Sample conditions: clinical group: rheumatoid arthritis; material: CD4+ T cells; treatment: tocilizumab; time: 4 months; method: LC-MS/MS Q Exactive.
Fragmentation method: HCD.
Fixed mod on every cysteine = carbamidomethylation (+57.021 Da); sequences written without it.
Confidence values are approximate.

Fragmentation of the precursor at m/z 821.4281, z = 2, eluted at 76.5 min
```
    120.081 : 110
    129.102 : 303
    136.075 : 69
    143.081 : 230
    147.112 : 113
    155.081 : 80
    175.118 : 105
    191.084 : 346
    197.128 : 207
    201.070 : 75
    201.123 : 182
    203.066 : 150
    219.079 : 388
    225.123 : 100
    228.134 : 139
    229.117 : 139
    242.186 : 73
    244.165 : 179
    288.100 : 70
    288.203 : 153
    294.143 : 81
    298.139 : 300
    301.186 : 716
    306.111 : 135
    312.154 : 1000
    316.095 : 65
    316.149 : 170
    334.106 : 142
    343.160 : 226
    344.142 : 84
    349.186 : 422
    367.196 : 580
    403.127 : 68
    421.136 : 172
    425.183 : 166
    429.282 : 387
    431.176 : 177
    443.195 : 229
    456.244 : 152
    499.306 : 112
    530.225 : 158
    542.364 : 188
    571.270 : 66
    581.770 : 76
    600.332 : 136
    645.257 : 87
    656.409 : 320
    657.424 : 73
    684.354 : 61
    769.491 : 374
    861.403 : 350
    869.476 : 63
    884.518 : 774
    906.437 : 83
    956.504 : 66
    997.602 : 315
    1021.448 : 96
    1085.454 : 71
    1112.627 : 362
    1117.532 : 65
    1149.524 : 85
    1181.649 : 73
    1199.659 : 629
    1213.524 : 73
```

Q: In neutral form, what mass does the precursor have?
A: The neutral mass is 1640.842 Da, from (m/z − 1.00728) × 2.

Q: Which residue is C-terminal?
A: K, that is, lysine.

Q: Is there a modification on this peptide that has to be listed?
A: Yes. To be listed: cyclisation to pyroglutamate on the N-terminus.

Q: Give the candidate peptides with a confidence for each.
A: [-17.0265]-QISMSDIDLNLKGPK (firm)

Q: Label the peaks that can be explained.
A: 129.102 y(1)-H2O | 147.112 y(1) | 155.081 int GP | 191.084 int SM-CO | 197.128 a(2) | 201.070 int SM-H2O | 201.123 int IS | 203.066 int SD | 219.079 int SM | 225.123 b(2) | 228.134 int LN | 229.117 int DI | 242.186 int LK | 244.165 y(2) | 288.100 int SMS-H2O | 294.143 b(3)-H2O | 298.139 int SDI-H2O | 301.186 y(3) | 306.111 int SMS | 312.154 b(3) | 316.095 int MSD-H2O | 316.149 int SDI | 334.106 int MSD | 343.160 int DLN | 344.142 int DID | 421.136 int SMSD | 425.183 b(4)-H2O | 429.282 y(4) | 431.176 int SDID | 443.195 b(4) | 456.244 int IDLN | 499.306 y(9) 2+ | 530.225 b(5) | 542.364 y(5) | 600.332 y(11) 2+ | 645.257 b(6) | 656.409 y(6) | 769.491 y(7) | 884.518 y(8) | 997.602 y(9) | 1112.627 y(10) | 1181.649 y(11)-H2O | 1199.659 y(11)